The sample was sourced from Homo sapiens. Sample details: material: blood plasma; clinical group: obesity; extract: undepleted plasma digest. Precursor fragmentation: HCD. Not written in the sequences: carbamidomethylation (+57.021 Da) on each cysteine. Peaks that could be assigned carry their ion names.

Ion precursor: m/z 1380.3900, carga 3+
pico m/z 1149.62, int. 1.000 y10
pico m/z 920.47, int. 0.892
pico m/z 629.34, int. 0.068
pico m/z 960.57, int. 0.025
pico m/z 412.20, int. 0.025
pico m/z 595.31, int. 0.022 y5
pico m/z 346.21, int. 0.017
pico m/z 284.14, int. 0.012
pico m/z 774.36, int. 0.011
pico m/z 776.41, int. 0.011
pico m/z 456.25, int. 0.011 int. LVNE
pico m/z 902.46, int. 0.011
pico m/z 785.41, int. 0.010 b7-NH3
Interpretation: ENFKALVLIAFAQYLQQCPFEDHVKLVNEVTEFAK
Match probability: 0.60
Other candidates: something unlisted - 0.40
Neutral mass: 4138.148 Da